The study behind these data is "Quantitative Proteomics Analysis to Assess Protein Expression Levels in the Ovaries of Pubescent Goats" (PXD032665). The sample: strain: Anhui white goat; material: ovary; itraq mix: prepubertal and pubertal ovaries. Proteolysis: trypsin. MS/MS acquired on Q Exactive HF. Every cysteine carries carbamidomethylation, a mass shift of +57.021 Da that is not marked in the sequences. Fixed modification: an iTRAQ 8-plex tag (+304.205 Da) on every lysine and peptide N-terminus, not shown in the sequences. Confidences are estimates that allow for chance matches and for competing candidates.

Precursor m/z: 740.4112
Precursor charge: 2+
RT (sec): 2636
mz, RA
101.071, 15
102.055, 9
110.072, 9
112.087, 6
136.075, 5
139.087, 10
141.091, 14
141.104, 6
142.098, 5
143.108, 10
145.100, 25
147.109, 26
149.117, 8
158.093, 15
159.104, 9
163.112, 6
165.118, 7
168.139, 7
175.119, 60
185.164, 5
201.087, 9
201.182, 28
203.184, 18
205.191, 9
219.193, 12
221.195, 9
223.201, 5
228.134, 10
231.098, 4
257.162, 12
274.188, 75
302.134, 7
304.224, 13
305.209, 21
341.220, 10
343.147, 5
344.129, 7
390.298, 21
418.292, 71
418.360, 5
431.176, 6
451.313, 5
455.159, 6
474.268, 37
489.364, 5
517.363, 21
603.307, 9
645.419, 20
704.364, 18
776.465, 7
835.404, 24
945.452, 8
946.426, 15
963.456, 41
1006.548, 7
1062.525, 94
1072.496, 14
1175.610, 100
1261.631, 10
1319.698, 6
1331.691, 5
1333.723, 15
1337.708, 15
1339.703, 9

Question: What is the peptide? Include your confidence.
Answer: IVQMTEAEVR
Posterior probability: 99%

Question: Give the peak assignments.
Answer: 1062.525 (y9); 274.188 (y2); 418.292 (b1); 175.119 (y1); 963.456 (y8); 474.268 (y4); 835.404 (y7); 390.298 (a1); 517.363 (b2); 645.419 (b3); 704.364 (y6); 158.093 (y1-NH3); 946.426 (y8-NH3); 101.071 (immonium Q); 257.162 (y2-NH3); 228.134 (int. VQ); 102.055 (immonium E); 603.307 (y5); 201.087 (int. EA); 945.452 (y8-H2O); 1006.548 (b6); 776.465 (b4); 302.134 (int. TEA); 431.176 (int. TEAE); 112.087 (immonium R-NH3); 489.364 (a2); 231.098 (int. TE)

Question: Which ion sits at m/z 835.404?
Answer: m/z 835.404 represents y7, namely the last 7 residues (MTEAEVR), charge 1+.

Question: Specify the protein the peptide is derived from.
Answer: Serine/threonine-protein phosphatase (A0A8C2P5A1), residues 26 to 35; it is shared, with other genes numbering 7.

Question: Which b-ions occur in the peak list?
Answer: b1, b2, b3, b4 and b6.

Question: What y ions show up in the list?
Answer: y1, y2, y4, y5, y6, y7, y8 and y9.